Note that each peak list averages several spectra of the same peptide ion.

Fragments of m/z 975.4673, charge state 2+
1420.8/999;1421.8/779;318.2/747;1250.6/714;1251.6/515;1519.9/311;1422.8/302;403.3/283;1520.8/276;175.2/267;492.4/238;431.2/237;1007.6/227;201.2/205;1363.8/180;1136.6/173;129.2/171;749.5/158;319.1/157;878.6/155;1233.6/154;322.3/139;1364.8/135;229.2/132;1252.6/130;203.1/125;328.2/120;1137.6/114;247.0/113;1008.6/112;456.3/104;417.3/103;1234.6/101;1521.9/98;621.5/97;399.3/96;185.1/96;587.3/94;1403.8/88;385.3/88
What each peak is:
m/z 322.3: y2
m/z 492.4: y4
m/z 621.5: y5
m/z 749.5: y6
m/z 878.6: y7
m/z 1007.6: y8
m/z 1136.6: y9
m/z 1250.6: y10
m/z 1363.8: y11
m/z 1420.8: y12
m/z 1519.9: y13
m/z 203.1: b2
m/z 318.2: b3
m/z 431.2: b4
m/z 587.3: b6
m/z 1233.6: y10-NH3
m/z 1403.8: y12-NH3
m/z 185.1: b2-H2O
m/z 403.3: a4
m/z 175.2: a2 or y1
m/z 1008.6: y8+i
m/z 1137.6: y9+i
m/z 1234.6: y10-NH3+i
m/z 1251.6: y10+i
m/z 1364.8: y11+i
m/z 1421.8: y12+i
m/z 1520.8: y13+i
Top candidate: AMDIVGINEEEQEGIFR
Posterior probability: 99%
Could also be: n/a
Mods: none | Molecular formula: C83H132N22O30S | Matched intensity: 81% | Bond coverage: 13 of 16 | Residues whose order the peaks leave open: A1-M2, G14-I15, F16-R17

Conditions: Sample organism: Zea mays. Precursor fragmentation: HCD. Fragment tolerance: 0.5 m/z.